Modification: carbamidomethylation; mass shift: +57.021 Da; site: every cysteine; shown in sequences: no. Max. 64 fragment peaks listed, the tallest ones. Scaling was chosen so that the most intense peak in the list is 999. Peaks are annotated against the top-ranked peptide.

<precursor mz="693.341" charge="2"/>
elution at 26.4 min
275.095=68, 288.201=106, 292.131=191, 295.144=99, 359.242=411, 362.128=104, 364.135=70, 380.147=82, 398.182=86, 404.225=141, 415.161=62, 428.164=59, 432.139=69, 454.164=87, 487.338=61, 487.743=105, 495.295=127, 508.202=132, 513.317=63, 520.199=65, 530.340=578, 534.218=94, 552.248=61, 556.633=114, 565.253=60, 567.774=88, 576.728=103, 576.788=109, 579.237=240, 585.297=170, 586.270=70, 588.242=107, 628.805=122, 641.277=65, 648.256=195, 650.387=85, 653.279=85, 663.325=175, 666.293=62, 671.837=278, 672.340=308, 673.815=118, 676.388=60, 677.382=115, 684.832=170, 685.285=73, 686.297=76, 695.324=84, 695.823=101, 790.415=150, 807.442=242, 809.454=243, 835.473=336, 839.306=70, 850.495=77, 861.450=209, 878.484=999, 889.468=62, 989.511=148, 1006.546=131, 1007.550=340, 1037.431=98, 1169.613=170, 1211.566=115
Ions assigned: {"y2": 288.201, "y3": 359.242, "y4": 530.340, "y6": 807.442, "y6^2+": 404.225, "y7": 878.484, "y8": 1006.546, "y9": 1169.613, "y9^2+": 585.297, "b3": 380.147, "b4": 508.202, "b5": 579.237, "b10": 1211.566, "y4-NH3": 513.317, "y5-NH3": 676.388, "y6-NH3": 790.415, "y7-NH3": 861.450, "y8-NH3": 989.511, "y9-NH3^2+": 576.788, "b3-H2O": 362.128, "b7-NH3": 839.306, "precursor-NH3^2+": 684.832, "internal YQ": 292.131}
Proposed peptides:
1. SEYQANYK[Carbamyl]ALR | 0.80
Neutral mass: 1384.667 Da

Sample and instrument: Peptides were produced with trypsin as the protease. Note that the instrument was maXis.